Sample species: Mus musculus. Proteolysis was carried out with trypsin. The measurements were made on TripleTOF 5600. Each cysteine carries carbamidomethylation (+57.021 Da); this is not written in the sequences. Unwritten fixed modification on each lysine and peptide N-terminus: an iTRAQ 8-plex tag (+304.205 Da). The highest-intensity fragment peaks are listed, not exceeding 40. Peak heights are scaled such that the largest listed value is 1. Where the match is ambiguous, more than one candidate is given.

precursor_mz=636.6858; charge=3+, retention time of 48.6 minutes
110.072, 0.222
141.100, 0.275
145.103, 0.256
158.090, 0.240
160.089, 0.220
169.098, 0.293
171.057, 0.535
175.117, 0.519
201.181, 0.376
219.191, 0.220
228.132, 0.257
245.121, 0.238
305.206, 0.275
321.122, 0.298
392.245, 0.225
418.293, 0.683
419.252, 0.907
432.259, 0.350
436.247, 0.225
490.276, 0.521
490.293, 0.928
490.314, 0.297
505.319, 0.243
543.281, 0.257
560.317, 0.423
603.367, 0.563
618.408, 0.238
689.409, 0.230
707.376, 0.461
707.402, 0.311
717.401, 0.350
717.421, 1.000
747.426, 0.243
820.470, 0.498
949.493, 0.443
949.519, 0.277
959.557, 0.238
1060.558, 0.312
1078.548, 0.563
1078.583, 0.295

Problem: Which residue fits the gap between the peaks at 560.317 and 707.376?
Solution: Observed difference: 147.059. Matching residue: phenylalanine (F). Residue mass: 147.068.

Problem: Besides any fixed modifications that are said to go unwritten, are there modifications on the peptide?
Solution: No, none.

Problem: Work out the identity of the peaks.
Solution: {"y1 +R": 175.117, "y4 +GIS": 432.259, "y5 +Q": 560.317, "y6 +F": 707.376, "y7 +L": 820.470, "y8 +E": 949.519, "y9 +E": 1078.548, "b1 +N": 419.252, "b2 +A": 490.293, "b3 +I": 603.367, "b4 +N": 717.421, "b6 +IE": 959.557, "y1-NH3": 158.090, "y2-NH3": 245.121, "y5-NH3": 543.281, "y9-H2O": 1060.558}

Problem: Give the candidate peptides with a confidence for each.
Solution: {"NAINIEELFQGISR": "confident, 99%"}

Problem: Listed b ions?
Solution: b1, b2, b3, b4 and b6.

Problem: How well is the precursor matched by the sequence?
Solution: Referenced to the computed m/z of 636.6879, the error is -3.3 ppm.

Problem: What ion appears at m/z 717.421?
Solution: mz=717.421; ion=b4; description=the first 4 residues (NAIN), charge 1+

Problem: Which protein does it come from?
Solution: Ras-related protein Rab-31 (Rab31, Q921E2), residues 152 to 165.